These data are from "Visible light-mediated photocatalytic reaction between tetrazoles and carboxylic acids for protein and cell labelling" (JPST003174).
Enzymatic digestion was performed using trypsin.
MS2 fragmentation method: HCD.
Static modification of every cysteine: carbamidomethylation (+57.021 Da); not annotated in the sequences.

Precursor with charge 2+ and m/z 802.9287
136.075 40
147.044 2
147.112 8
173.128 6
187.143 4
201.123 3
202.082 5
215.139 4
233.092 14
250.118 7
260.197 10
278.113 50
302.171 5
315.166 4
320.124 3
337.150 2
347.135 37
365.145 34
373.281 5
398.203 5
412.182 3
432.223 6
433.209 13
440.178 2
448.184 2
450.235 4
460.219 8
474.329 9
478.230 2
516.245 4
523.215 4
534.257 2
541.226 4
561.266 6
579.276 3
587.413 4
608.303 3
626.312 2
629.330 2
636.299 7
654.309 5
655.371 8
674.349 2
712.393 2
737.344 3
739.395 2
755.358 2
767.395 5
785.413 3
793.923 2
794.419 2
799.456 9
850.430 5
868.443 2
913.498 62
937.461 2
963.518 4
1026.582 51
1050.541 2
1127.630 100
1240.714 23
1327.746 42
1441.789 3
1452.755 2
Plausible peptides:
1) YNSLTINN[Ammonia-loss]DITLLK	tentative
2) YNSLTIN[Ammonia-loss]NDITLLK	speculative
The peaks do not settle the modification site.
Observed mass: 1603.843 Da
Peak annotations (first sequence): y1+ at 147.11; y2+ at 260.20; y3+ at 373.28; y4+ at 474.33; y5+ at 587.41; y7+ at 799.46; y8+ at 913.50; y9+ at 1026.58; y10+ at 1127.63; y11+ at 1240.71; y12+ at 1327.75; y13+ at 1441.79; b2+ at 278.11; b3+ at 365.15; b4+ at 478.23; b5+ at 579.28; y12-H2O++ at 655.37; y13-H2O++ at 712.39; b3-H2O+ at 347.14; b4-H2O+ at 460.22; b5-H2O+ at 561.27; b6-H2O+ at 674.35; a2+ at 250.12; a3+ at 337.15; a4+ at 450.24; precursor-H2O++ at 793.92; precursor-NH3++ at 794.42; internal SL-CO at 173.13; internal LT-CO at 187.14; internal SL at 201.12; internal NS at 202.08; internal LT at 215.14; internal SLT at 302.17; internal NSL at 315.17; internal INN[Ammonia-loss]D at 440.18; Y immonium at 136.08